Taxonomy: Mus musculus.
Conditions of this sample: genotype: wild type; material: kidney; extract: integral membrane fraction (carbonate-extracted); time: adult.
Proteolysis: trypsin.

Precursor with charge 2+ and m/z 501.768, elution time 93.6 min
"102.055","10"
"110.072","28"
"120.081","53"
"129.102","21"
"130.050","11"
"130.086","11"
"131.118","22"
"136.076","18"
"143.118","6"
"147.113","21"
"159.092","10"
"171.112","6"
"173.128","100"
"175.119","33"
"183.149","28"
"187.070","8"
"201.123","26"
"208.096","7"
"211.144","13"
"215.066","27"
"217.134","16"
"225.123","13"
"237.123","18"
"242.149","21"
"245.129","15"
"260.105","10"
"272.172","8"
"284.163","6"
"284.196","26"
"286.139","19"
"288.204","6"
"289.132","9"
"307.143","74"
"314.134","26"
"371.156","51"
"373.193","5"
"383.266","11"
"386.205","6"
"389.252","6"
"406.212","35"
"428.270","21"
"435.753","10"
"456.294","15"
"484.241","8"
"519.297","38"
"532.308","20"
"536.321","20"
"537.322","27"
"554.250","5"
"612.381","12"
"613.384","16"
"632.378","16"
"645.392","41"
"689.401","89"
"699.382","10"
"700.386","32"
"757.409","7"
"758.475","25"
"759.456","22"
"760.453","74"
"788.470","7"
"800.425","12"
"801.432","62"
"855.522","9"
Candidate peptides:
1. [Formyl]-GEVGLLVC[Carbamidomethyl]K: probable
Chemical formula: C43H75N11O14S; Calculated mass: 1001.5216 Da; Backbone bonds with an ion: 7 of 8; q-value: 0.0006; From protein: Long-chain fatty acid transport protein 2 (Slc27a2, O35488); Position in protein: 420-428; Protein's organism: Mus musculus; Measured neutral mass: 1001.521 Da
Identified fragments: [(102.055, "immonium E"), (129.102, "y1-H2O"), (130.086, "y1-NH3"), (147.113, "y1"), (187.070, "a2"), (215.066, "b2"), (284.196, "GLL internal"), (286.139, "a3"), (289.132, "y2-H2O"), (307.143, "y2"), (314.134, "b3"), (371.156, "b4"), (373.193, "LVC[Carbamidomethyl] internal"), (383.266, "VGLL internal"), (406.212, "y3"), (484.241, "b5"), (519.297, "y4"), (632.378, "y5"), (689.401, "y6"), (788.470, "y7")]